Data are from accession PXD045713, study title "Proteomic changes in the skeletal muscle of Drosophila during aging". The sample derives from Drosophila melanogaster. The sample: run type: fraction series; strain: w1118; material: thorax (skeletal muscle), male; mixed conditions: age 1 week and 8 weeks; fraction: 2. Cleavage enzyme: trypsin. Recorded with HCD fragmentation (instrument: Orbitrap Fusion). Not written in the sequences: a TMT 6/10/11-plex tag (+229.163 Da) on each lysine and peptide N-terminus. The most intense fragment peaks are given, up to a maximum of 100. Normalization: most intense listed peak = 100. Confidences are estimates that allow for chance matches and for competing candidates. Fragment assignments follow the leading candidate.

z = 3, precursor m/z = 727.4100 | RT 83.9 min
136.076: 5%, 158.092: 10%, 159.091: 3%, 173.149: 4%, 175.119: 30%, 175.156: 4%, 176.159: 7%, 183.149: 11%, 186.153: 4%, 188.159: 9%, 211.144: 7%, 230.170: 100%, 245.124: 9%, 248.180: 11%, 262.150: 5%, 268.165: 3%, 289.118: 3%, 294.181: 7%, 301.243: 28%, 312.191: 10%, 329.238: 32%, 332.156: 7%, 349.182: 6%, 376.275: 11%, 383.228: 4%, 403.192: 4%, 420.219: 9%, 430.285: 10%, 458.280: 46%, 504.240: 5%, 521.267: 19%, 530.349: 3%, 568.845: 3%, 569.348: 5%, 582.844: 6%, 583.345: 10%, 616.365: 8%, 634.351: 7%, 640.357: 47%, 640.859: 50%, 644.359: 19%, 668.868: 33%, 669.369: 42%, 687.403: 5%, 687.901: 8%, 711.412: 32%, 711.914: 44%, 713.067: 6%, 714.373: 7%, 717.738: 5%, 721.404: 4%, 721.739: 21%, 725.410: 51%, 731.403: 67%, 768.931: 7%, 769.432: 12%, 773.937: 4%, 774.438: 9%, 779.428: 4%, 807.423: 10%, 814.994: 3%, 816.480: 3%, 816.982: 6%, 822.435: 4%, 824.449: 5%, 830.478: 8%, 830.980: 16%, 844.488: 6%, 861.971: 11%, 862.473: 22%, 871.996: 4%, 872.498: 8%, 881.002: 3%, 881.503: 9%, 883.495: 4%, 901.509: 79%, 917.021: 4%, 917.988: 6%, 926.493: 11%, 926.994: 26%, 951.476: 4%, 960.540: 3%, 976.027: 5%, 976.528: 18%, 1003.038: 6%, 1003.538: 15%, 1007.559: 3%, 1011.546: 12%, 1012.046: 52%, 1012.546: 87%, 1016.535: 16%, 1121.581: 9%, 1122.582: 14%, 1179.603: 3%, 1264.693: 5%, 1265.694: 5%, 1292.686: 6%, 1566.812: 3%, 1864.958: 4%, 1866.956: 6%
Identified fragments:
175.119	y1 +R
262.150	y2 +S
349.182	y3 +S
420.219	y4 +A
521.267	y5 +T
634.351	y6 +I
731.403	y7 +P
844.488	y8 +L
901.509	y9 +G
1016.535	y10 +D
687.403	y11(2+) +K
768.931	y12(2+) +Y
861.971	y13(2+) +W
926.493	y14(2+) +E
329.238	b1 +V
458.280	b2 +E
644.359	b3 +W
807.423	b4 +Y
582.844	b5(2+) +K
640.357	b6(2+) +D
668.868	b7(2+) +G
725.410	b8(2+) +L
773.937	b9(2+) +P
830.478	b10(2+) +I
881.002	b11(2+) +T
158.092	y1-NH3
245.124	y2-NH3
332.156	y3-NH3
403.192	y4-NH3
504.240	y5-NH3
714.373	y7-NH3
883.495	y9-H2O
871.996	b11-H2O(2+)
301.243	a1
430.285	a2
616.365	a3
779.428	a4
721.404	parent-H2O(3+)
721.739	parent-NH3(3+)
183.149	int(LP-CO)
211.144	int(LP)
268.165	int(GLP)
294.181	int(PIT-H2O)
312.191	int(PIT)
383.228	int(PITA)
822.435	int(WYKD)
136.076	Imm-Y
159.091	Imm-W
230.170	tag ion
640.859	b6(2+) iso1
669.369	b7(2+) iso1
769.432	y12(2+) iso1
830.980	b10(2+) iso1
862.473	y13(2+) iso1
872.498	b11-H2O(2+) iso1
Possible sequences:
- VEWYKDGLPITASSR, probability 99%
Modifications: only the fixed ones
Theoretical neutral mass: 2179.2043 Da
Bonds covered: 14 of 14
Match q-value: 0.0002
Protein: Titin (sls, Q9I7U4)
Order not shown by the fragments: none